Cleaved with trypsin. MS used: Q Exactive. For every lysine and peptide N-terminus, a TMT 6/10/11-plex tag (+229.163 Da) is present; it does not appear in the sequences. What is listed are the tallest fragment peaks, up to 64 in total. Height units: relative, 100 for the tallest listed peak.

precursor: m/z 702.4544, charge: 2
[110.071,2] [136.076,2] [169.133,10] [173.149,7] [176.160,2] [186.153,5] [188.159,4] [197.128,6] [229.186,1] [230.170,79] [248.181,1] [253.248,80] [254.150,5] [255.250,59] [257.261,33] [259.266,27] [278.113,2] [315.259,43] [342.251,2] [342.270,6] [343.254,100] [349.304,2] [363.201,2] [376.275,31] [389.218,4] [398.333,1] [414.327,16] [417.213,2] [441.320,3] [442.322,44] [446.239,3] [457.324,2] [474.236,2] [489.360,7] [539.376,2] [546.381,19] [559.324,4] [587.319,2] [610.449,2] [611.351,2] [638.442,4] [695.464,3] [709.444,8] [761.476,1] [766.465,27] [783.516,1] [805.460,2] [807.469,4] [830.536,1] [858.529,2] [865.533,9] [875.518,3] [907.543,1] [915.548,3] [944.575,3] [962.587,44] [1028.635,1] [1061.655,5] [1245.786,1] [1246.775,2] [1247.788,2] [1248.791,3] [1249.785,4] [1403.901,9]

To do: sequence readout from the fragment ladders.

The precursor at m/z 702.4544, charge 2+, has a neutral mass of 1402.894 Da.

y-ion series, C-terminus onward, starting at 19.018 (water plus a proton):
y1 376.275: +357.257 = K(+229.16)
y2 489.360: +113.085 = L/I
y3 546.381: +57.021 = G
y4 709.444: +163.063 = Y
y5 766.465: +57.021 = G
y6 865.533: +99.068 = V
y7 962.587: +97.054 = P
y8 1061.655: +99.068 = V
Step from the final y ion to the whole peptide (MH+): 342.25 = L/I with the terminal +229.16

b ladder, starting at 1.007 for a proton, read from the N-terminus:
b1 343.254: +342.247 = L/I with the terminal +229.16
b2 442.322: +99.068 = V
b3 539.376: +97.054 = P
b4 638.442: +99.066 = V
b5 695.464: +57.022 = G
b6 858.529: +163.065 = Y
b7 915.548: +57.019 = G
b8 1028.635: +113.087 = L/I
Remaining mass between the last b ion and MH+ - H2O: 357.26 = K(+229.16)

Match: LVPVGYGIK, calculated mass 1402.895 Da. Note that the steps do not separate L from I.

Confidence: near certain, 99%
Peak assignments: 136.08 = immonium Y, 169.13 = int VP-CO, 197.13 = int VP, 230.17 = whole tag, 254.15 = int PVG, 278.11 = int GYG, 315.26 = a1+, 343.25 = b1+, 376.28 = y1+, 414.33 = a2+, 417.21 = int PVGY, 442.32 = b2+, 474.24 = int PVGYG, 489.36 = y2+, 539.38 = b3+, 546.38 = y3+, 587.32 = int PVGYGI, 610.45 = a4+, 638.44 = b4+, 695.46 = b5+, 709.44 = y4+, 766.47 = y5+, 830.54 = a6+, 858.53 = b6+, 865.53 = y6+, 915.55 = b7+, 962.59 = y7+, 1028.64 = b8+, 1061.66 = y8+, 1403.90 = parent+